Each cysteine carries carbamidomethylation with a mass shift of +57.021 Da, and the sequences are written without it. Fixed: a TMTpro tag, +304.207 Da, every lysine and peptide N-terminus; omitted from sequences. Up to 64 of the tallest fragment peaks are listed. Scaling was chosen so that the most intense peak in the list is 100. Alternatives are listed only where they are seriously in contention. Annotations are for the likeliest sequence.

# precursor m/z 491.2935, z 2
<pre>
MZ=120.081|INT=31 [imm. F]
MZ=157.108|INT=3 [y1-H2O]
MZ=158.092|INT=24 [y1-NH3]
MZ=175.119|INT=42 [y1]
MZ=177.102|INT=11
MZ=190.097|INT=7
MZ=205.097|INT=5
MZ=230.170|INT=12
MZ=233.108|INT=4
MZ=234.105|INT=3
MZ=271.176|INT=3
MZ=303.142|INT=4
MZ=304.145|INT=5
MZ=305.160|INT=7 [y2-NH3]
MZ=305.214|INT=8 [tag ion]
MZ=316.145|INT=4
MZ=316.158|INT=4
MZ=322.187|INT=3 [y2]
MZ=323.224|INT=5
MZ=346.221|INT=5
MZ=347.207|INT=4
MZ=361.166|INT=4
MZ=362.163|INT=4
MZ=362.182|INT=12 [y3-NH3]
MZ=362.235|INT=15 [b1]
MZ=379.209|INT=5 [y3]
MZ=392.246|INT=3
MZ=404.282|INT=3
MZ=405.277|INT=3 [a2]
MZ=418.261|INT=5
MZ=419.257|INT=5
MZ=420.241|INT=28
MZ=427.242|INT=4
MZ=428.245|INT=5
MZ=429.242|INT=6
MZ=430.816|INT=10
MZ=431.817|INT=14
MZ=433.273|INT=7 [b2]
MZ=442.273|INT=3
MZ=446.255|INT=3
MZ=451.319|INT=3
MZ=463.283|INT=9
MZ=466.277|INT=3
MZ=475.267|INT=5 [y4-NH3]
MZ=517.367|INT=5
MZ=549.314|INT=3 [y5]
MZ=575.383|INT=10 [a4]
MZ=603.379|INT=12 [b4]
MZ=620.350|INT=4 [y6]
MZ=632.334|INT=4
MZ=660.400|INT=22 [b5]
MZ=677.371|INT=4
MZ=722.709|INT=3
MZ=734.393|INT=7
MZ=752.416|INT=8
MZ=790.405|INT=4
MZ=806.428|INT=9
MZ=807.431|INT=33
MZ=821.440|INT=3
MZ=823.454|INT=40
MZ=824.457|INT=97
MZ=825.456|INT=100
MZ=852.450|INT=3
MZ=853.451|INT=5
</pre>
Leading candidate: GAGIGFR, 50% or GAGLGFR, 50%
Mass alone cannot separate the I and L versions.

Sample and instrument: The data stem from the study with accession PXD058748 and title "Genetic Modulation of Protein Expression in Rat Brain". Source species: Rattus norvegicus. Recorded for this sample: material: whole brain. The digestion used trypsin. The mass spectrometer used was Orbitrap Fusion, with HCD as the fragmentation method.